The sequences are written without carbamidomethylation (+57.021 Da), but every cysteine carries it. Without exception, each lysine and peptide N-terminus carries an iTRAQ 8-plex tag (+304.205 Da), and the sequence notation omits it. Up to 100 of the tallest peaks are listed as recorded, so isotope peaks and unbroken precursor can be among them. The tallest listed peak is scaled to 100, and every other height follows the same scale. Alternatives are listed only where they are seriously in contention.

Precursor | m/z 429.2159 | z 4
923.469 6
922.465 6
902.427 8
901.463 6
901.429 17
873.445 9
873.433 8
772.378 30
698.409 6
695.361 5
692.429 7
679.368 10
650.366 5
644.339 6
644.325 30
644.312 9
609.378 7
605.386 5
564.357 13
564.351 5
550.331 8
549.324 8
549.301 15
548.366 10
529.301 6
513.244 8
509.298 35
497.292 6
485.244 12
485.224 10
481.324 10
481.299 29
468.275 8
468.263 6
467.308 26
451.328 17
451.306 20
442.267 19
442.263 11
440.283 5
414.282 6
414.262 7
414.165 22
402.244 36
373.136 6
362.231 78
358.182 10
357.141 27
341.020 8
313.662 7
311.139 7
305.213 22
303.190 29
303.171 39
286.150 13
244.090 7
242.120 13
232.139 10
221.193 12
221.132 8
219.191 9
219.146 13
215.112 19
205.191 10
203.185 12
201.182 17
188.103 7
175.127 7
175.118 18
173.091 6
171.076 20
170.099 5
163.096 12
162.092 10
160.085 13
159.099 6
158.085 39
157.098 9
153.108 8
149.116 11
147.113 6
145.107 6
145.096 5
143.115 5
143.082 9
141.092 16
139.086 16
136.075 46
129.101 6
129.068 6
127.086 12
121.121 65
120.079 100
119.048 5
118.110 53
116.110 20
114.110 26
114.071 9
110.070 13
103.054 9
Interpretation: HSDAGEYTFVAGR
Confidence: secure, 99%
PTMs: only the fixed ones
Elemental formula: C68[13C]7H112N21[15N]O24
Monoisotopic mass: 1712.8425 Da
Error: -4.7 ppm
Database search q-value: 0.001
Protein: Titin (TTN, A0ABI8A553)
Position in protein: 3203-3215
Taxon: Felis catus
Order not fixed by the main ion series: none
Labelled peaks: reporter at 121.121; reporter at 118.110; Y immonium at 136.075; y3 at 303.171; y4 at 402.244; b3 at 644.325; b5 at 772.378; reporter at 114.110; cleaved tag at 305.213; reporter at 116.110; y2-NH3 at 215.112; b1 at 442.267; y1 at 175.118; b6 at 901.429; y5 at 549.301; y3-NH3 at 286.150; H immonium at 110.070; y2 at 232.139; b4²⁺ at 358.182; a6 at 873.433; b6 M+1 at 902.427; b3-H2O²⁺ at 313.662; internal DAG at 244.090; a1 at 414.282; b2 at 529.301; internal DAGE at 373.136; y6 at 650.366

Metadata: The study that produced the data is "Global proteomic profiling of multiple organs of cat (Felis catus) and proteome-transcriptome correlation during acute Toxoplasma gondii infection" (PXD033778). Species sampled: Felis catus. Sample details: time: 7 days post-infection. Proteolysis: trypsin. Which instrument? TripleTOF 5600.